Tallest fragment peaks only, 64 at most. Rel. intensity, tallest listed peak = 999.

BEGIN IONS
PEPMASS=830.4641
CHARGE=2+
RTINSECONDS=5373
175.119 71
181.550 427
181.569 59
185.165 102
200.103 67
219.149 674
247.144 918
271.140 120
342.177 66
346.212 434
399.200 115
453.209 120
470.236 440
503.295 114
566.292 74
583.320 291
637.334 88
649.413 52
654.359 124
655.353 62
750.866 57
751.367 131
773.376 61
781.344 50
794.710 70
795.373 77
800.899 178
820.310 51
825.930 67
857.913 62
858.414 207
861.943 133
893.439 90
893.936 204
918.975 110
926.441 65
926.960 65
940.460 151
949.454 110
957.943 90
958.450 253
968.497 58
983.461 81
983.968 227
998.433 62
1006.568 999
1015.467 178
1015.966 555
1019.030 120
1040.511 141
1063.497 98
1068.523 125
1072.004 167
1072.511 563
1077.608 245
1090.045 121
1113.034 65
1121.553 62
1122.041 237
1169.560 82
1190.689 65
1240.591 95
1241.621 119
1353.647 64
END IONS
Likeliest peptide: unidentified

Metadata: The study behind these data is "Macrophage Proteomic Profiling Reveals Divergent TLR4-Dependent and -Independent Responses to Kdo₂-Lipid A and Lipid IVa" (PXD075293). organism=Mus musculus. The sample: strain: immortalized bone-marrow-derived macrophages (iBMDM); material: cells; genotype: wild type; treatment: Pam3CSK4 priming then transfected Kdo2-lipid A (double stimulation); time: 6 h priming then 24 h transfection. Proteins were digested with trypsin. The spectra come from LTQ Orbitrap Elite, and fragmentation was by HCD.